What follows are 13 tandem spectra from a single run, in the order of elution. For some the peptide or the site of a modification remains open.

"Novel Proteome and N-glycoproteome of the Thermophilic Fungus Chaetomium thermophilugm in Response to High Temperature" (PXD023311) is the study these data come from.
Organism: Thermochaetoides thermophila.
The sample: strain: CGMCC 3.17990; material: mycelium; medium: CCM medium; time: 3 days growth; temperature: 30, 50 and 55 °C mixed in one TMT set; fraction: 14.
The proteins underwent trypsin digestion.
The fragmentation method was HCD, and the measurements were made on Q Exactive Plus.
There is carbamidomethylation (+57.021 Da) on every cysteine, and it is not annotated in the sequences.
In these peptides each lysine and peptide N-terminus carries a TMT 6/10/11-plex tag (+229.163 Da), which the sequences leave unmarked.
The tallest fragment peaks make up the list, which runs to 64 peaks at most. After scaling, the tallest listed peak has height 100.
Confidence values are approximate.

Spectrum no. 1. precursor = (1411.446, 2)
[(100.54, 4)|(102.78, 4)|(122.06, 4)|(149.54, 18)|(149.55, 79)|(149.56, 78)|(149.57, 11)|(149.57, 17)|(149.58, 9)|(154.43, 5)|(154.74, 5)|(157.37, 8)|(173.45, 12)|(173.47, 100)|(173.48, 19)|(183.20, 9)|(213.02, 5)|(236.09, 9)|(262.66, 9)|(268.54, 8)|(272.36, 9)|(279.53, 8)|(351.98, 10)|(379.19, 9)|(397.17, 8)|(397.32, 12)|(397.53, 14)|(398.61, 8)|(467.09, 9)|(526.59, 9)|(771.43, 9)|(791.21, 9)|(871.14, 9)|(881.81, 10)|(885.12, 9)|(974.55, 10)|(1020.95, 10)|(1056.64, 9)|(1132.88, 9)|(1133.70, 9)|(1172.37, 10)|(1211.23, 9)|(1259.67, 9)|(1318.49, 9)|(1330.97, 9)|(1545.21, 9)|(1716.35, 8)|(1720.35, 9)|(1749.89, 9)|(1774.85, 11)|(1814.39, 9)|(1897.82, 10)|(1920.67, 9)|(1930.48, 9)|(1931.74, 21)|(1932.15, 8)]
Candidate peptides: none found
Precursor neutral mass: 2820.877 Da

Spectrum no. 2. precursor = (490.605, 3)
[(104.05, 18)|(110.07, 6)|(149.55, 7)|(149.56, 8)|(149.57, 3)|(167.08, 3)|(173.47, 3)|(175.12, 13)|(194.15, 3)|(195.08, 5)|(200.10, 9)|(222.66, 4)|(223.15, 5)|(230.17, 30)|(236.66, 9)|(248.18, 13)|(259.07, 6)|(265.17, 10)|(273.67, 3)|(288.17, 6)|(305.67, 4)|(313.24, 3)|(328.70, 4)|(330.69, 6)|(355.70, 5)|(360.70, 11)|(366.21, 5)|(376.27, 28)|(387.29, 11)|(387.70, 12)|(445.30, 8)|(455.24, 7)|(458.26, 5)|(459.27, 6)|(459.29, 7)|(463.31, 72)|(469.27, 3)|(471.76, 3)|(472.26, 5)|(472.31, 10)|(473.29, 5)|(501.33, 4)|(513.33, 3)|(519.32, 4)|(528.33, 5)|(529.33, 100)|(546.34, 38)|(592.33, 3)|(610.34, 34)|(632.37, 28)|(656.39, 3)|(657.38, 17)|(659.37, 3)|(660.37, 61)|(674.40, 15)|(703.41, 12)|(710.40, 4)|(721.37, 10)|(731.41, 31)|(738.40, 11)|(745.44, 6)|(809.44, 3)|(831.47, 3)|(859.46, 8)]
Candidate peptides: unassigned
Precursor neutral mass: 1468.793 Da

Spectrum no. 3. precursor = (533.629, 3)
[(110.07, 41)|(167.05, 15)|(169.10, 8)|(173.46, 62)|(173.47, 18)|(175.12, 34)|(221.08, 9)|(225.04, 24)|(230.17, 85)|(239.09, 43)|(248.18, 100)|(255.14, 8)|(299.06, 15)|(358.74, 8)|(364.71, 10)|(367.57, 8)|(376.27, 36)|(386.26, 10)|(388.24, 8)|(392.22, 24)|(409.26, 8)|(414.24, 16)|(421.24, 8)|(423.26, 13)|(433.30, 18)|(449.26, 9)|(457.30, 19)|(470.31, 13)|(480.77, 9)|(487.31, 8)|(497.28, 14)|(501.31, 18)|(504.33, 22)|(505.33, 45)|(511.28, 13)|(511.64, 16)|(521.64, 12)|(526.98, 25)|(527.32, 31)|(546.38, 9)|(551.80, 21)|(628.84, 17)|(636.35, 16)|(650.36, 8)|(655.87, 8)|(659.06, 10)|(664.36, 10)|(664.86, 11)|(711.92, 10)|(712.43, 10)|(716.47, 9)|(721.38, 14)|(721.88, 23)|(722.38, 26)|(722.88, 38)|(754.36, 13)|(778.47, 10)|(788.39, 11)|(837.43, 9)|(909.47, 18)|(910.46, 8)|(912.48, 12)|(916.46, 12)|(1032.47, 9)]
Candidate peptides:
  KEEPCPGAPR | 70%
Precursor neutral mass: 1597.865 Da
Peak identities: y1 = 175.12, y5 = 497.28, y7 = 754.36, b2 = 716.47, b2++ = 358.74, b3++ = 423.26, b5++ = 551.80, b7++ = 628.84, b8++ = 664.36, y2-NH3 = 255.14, tag ion = 230.17, b8++ isotope = 664.86

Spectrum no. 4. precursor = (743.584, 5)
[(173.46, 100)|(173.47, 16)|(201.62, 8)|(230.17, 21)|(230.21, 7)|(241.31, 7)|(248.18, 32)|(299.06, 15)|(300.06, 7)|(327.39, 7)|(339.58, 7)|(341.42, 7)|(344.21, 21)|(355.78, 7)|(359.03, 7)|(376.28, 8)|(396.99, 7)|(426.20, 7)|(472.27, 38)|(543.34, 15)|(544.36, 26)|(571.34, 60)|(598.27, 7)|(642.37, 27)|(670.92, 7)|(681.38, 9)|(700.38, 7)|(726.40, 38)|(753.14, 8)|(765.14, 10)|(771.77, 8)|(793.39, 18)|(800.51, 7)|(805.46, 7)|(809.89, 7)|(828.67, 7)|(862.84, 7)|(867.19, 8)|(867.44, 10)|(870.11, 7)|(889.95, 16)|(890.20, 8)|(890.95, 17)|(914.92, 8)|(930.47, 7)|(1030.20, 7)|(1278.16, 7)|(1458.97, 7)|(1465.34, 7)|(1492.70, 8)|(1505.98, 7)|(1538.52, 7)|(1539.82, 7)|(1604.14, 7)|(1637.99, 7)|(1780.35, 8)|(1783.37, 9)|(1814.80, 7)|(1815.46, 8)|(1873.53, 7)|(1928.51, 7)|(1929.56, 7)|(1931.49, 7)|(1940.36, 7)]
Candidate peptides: unknown
Precursor neutral mass: 3712.884 Da

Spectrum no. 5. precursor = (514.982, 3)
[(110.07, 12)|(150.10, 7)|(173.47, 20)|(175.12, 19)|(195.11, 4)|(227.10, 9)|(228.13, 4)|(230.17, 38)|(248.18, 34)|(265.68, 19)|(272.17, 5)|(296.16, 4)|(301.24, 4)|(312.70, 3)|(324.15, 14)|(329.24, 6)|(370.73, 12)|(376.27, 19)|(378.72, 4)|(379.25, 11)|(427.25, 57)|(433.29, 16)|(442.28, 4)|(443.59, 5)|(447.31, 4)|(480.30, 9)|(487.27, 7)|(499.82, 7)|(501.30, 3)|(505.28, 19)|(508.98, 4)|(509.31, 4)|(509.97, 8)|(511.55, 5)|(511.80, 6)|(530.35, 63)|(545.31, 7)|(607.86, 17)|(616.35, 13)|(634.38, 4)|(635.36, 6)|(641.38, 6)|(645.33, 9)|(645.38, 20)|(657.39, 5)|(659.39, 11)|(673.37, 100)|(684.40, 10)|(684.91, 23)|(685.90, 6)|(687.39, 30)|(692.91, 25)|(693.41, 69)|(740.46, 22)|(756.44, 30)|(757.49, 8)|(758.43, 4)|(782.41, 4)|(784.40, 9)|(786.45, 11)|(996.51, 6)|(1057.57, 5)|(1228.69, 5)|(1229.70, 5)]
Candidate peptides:
  VSEAAVPQKR | 65%
Precursor neutral mass: 1541.924 Da
Peak identities: y1 = 175.12, y4 = 757.49, y4++ = 379.25, y7++ = 499.82, y9++ = 607.86, b1 = 329.24, b3 = 545.31, b4 = 616.35, b5 = 687.39, b6 = 786.45, b9++ = 684.91, y4-NH3 = 740.46, y4-NH3++ = 370.73, a1 = 301.24, a5 = 659.39, prec-H2O+++ = 508.98, prec-NH3+++ = 509.31, tag ion = 230.17

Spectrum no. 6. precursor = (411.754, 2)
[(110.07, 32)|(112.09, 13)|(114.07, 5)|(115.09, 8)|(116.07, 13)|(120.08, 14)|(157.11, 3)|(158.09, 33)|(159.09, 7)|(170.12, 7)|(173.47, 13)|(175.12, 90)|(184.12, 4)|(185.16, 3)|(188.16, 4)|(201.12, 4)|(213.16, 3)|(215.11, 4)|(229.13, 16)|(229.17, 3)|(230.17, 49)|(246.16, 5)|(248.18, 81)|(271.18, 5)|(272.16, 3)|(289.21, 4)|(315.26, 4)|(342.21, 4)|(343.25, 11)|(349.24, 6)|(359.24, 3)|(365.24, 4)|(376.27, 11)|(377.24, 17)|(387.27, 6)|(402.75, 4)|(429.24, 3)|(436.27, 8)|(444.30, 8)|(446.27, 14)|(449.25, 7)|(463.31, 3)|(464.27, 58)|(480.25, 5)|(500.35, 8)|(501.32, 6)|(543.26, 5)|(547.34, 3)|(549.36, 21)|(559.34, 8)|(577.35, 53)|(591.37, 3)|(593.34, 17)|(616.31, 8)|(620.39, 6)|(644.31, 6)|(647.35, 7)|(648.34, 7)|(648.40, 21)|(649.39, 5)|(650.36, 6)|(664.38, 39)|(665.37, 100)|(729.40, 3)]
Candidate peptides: no reliable match
Precursor neutral mass: 821.493 Da

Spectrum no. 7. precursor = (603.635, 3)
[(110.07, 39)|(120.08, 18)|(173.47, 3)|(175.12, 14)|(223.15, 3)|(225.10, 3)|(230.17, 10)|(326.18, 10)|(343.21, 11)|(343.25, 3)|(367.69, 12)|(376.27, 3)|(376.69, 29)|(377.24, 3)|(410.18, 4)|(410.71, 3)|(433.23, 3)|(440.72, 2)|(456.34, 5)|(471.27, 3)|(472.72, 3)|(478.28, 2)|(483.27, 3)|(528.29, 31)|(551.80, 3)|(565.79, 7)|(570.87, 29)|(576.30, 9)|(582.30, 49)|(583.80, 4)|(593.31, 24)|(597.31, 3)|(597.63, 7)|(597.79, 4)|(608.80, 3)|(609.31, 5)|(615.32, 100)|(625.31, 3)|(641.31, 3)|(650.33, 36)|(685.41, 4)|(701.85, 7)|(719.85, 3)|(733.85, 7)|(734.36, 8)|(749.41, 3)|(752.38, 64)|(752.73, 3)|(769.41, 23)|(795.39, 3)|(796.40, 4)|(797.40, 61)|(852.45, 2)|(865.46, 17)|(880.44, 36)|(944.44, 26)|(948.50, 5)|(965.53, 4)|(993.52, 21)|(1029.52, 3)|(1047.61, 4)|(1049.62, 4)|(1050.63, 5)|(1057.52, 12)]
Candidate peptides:
  FTDGFM(+15.99)IHSGQPAR | 99%
Modified residues: oxidation on M6; Chemical formula: C77[13C]4H122N21[15N]O23S; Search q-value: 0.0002; Taxon: Chaetomium thermophilum; Precursor neutral mass: 1807.883 Da
Peak identities: y1 = 175.12, y3 = 343.21, y4 = 471.27, y5 = 528.29, y6 = 615.32, y7 = 752.38, y7++ = 376.69, y8 = 865.46, y8++ = 433.23, y11++ = 608.80, b1 = 377.24, b2 = 478.28, b3 = 593.31, b4 = 650.33, b5 = 797.40, b6 = 944.44, b7 = 1057.52, b8++ = 597.79, b9++ = 641.31, b11++ = 733.85, y3-NH3 = 326.18, y6-H2O = 597.31, y7-H2O++ = 367.69, y9-CH4SO = 948.50, b6-CH4SO = 880.44, b7-CH4SO = 993.52, a5 = 769.41, a7 = 1029.52, prec-CH4SO+++ = 582.30, prec-H2O+++ = 597.63, internal HS = 225.10, internal HSGQ = 410.18, immonium H = 110.07, immonium F = 120.08, tag ion = 230.17

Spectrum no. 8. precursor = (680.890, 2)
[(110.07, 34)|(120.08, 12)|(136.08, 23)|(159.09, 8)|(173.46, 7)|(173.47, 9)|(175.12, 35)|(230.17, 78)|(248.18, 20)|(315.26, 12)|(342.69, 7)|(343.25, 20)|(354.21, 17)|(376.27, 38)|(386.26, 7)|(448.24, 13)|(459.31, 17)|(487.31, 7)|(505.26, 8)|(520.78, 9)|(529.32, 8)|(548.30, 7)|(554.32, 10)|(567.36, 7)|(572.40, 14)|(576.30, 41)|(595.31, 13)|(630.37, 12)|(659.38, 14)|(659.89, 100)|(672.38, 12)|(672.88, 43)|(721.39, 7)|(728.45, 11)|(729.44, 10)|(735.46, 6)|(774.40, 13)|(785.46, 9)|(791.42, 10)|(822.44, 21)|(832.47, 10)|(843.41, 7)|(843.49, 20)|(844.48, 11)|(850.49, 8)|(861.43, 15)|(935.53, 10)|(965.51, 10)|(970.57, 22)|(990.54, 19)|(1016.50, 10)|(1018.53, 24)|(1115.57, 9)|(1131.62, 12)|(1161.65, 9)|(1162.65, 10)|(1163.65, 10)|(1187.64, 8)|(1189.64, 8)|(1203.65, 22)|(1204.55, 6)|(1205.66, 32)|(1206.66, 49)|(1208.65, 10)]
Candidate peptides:
  LGETVNFPVR | 90%
Modified residues: only the fixed ones; Chemical formula: C59[13C]4H102N15[15N]O17; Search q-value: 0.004; Taxon: Chaetomium thermophilum; Precursor neutral mass: 1359.765 Da
Peak identities: y1 = 175.12, y7 = 832.47, y9 = 1018.53, b1 = 343.25, b3 = 529.32, b4 = 630.37, b5 = 729.44, b7 = 990.54, y3-NH3 = 354.21, a1 = 315.26, prec-NH3++ = 672.38, immonium F = 120.08, tag ion = 230.17

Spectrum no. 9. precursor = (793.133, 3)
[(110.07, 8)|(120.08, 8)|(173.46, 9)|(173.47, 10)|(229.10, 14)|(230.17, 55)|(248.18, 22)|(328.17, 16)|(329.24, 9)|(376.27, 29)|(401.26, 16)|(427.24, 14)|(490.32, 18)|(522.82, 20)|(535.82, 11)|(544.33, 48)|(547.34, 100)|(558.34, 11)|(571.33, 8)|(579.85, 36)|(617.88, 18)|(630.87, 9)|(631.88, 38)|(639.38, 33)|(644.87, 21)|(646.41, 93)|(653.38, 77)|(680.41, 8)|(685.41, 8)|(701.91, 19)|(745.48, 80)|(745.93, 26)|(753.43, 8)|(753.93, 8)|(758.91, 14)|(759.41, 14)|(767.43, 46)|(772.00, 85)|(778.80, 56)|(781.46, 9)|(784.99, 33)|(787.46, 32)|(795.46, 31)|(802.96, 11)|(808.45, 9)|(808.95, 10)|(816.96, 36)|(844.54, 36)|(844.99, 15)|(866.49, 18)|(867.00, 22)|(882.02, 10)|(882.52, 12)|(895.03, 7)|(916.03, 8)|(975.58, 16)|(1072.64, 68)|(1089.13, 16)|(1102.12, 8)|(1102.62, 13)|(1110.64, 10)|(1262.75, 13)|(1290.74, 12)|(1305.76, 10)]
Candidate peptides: none found
Precursor neutral mass: 2376.377 Da

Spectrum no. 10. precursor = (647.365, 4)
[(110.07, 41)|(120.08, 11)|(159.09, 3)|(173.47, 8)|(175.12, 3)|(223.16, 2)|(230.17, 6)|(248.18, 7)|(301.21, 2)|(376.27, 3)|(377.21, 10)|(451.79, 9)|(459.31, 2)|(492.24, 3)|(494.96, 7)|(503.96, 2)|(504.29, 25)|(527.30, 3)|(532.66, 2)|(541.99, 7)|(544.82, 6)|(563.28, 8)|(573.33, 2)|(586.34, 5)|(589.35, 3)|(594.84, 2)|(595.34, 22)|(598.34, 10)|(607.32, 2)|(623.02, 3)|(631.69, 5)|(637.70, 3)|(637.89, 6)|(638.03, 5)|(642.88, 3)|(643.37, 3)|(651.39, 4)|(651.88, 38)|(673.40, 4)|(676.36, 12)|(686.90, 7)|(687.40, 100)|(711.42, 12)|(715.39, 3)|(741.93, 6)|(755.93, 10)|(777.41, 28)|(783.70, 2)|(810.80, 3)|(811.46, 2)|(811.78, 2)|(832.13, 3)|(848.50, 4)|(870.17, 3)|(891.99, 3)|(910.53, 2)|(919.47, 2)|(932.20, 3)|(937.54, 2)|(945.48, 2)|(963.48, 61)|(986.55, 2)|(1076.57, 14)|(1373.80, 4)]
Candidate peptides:
  SKLDGETLAHIWTLADTTR | 90%
Modified residues: only the fixed ones; Chemical formula: C109[13C]8H190N28[15N]2O35; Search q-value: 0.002; Taxon: Chaetomium thermophilum; Precursor neutral mass: 2585.431 Da
Peak identities: y1 = 175.12, y3 = 377.21, y4 = 492.24, y5 = 563.28, y6 = 676.36, y7 = 777.41, y8 = 963.48, y9 = 1076.57, y10++ = 607.32, b4++ = 451.79, b6++ = 544.82, b7++ = 595.34, b8++ = 651.88, b9 = 1373.80, b9++ = 687.40, b10++ = 755.93, b10+++ = 504.29, b11+++ = 541.99, b13+++ = 637.70, y8-H2O = 945.48, b7-H2O++ = 586.34, b8-H2O++ = 642.88, b8-NH3++ = 643.37, immonium H = 110.07, immonium W = 159.09, tag ion = 230.17, b13+++ isotope = 638.03

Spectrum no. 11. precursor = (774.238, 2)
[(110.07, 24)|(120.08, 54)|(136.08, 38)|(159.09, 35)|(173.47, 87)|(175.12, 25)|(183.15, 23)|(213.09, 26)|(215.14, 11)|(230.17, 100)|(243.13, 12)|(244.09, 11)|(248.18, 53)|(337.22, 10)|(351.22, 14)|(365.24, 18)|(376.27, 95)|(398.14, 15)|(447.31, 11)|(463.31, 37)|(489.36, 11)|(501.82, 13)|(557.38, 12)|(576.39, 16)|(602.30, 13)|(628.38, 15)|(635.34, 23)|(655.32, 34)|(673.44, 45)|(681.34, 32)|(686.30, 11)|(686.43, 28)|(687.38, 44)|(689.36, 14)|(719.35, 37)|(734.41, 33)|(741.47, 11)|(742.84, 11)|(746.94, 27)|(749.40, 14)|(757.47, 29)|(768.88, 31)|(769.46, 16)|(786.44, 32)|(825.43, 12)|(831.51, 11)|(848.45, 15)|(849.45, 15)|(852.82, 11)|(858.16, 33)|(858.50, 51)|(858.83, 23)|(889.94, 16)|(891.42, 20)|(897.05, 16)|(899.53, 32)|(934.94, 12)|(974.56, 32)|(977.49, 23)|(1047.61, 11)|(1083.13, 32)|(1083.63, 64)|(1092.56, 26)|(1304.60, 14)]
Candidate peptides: unassigned
Precursor neutral mass: 1546.461 Da

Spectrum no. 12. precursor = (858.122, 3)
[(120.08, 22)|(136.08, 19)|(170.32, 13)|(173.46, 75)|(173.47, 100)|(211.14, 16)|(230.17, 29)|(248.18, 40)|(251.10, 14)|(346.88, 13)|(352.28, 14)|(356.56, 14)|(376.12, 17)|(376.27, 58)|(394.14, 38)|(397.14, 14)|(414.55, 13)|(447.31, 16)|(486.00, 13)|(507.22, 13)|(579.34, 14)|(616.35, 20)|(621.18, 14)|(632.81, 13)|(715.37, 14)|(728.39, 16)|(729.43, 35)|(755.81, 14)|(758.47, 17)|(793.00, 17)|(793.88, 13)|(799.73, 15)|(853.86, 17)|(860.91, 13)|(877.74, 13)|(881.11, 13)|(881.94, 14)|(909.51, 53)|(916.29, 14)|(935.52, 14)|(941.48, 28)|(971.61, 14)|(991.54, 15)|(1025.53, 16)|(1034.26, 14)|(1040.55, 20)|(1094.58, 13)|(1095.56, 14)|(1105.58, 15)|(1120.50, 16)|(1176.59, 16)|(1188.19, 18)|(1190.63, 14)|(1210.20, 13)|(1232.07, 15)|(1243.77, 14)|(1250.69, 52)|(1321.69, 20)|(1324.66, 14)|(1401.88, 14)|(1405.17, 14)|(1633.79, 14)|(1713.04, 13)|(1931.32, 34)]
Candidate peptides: unknown
Precursor neutral mass: 2571.344 Da

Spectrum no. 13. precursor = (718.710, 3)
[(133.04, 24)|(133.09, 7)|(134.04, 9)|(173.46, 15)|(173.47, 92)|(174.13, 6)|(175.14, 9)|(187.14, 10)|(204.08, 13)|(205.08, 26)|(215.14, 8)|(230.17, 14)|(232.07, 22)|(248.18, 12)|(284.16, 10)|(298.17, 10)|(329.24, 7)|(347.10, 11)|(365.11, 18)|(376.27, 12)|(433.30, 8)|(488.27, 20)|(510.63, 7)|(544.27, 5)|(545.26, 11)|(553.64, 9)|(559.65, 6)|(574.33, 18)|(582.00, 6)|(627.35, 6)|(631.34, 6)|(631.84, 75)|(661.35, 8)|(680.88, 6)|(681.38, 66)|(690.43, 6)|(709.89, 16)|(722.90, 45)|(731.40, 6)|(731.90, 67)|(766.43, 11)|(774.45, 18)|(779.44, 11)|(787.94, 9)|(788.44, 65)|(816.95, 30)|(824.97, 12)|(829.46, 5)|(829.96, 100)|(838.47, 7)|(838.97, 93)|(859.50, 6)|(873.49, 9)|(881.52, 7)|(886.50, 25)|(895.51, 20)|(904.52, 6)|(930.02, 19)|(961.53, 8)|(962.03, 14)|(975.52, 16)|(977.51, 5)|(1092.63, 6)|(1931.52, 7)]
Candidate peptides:
  VCTAEKDVTLTLCAD | 99%
Modified residues: only the fixed ones; Chemical formula: C85[13C]8H158N20[15N]2O31S2; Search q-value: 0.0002; Taxon: Chaetomium thermophilum; Precursor neutral mass: 2153.108 Da
Peak identities: y1 = 134.04, y2 = 205.08, y3 = 365.11, b1 = 329.24, b4 = 661.35, b6++ = 574.33, b7++ = 631.84, b8++ = 681.38, b9++ = 731.90, b10++ = 788.44, b11++ = 838.97, b12++ = 895.51, b13++ = 975.52, y3-H2O = 347.10, b9-H2O++ = 722.90, b10-H2O++ = 779.44, b11-H2O++ = 829.96, b12-H2O++ = 886.50, internal TL-CO = 187.14, internal CA-CO = 204.08, internal TL = 215.14, internal CA = 232.07, immonium C(cam) = 133.04, tag ion = 230.17